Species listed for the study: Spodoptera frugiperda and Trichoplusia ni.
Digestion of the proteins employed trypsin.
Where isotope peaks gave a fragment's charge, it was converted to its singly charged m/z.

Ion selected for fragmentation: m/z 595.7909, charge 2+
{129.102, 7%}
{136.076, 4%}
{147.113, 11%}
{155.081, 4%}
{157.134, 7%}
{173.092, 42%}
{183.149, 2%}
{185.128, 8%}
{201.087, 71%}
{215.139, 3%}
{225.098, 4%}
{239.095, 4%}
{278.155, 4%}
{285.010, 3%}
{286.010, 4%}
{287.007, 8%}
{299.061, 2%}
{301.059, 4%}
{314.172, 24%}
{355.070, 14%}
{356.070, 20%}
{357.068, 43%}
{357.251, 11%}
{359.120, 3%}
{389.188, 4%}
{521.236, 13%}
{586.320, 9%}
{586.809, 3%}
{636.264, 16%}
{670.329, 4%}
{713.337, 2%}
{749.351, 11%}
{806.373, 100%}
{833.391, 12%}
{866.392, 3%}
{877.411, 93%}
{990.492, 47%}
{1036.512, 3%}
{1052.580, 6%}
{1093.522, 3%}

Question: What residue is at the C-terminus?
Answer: It is lysine (K).

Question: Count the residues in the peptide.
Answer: 11 residues.

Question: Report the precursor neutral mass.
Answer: M = (m/z − 1.00728) × 2 = 1189.567 Da.

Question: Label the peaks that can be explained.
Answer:
147.113: y1
278.155: y2
521.236: y4
636.264: y5
749.351: y6
806.373: y7
877.411: y8
990.492: y9
201.087: b2
314.172: b3
129.102: y1-H2O
389.188: y3-H2O
173.092: a2
157.134: int. LA-CO
185.128: int. LA
359.120: int. DNE

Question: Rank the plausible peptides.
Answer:
#1 AELAGLDNEMK (prob. 0.99)

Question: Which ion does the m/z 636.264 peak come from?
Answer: The annotation at m/z 636.264 is y5, which stands for the last 5 residues (DNEMK), charge 1+.

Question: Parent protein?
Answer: Uncharacterized protein LOC113494159 isoform X1 (LOC113494159, A0A7E5VIY4, Trichoplusia ni), residues 700 to 710.

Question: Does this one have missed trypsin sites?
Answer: No site was missed.